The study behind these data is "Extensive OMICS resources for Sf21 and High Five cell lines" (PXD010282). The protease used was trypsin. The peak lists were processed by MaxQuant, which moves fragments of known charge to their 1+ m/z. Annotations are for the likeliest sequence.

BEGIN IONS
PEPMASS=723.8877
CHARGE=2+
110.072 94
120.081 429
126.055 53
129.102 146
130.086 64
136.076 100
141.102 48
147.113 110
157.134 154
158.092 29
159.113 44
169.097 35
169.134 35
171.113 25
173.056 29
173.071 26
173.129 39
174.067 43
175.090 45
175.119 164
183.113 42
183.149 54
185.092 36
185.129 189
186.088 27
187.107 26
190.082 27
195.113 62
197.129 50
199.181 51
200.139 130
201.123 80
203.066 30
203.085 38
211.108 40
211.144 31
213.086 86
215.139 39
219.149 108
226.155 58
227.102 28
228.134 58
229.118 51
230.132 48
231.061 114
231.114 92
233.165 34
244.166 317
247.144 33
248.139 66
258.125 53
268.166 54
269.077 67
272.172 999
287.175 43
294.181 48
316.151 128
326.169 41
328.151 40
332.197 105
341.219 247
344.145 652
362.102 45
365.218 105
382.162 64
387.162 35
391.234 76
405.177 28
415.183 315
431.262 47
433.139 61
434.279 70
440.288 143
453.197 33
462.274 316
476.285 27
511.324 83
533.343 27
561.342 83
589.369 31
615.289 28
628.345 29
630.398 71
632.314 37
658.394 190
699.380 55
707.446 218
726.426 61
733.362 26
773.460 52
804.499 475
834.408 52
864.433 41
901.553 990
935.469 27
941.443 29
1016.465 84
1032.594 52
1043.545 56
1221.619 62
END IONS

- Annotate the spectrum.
  901.55 is y9, 344.15 is b3, 804.50 is y8, 244.17 is y2, 462.27 is internal PPPVA, 415.18 is b4, 707.45 is y7, 129.10 is y1-H2O, 440.29 is y4, 316.15 is a3, 231.06 is b2, 147.11 is y1, 365.22 is internal PPVA, 511.32 is y5, 561.34 is internal PPVAPV, 391.23 is internal PPPV, 130.09 is y1-NH3, 226.16 is y2-H2O, 268.17 is internal PVA, 1032.59 is y10, 294.18 is internal PPV, 203.07 is a2

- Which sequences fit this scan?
  DDIAMPPPVAPVPK - almost certain

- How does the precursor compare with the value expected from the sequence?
  The theoretical m/z is 723.8867, which gives an error of +1.4 ppm.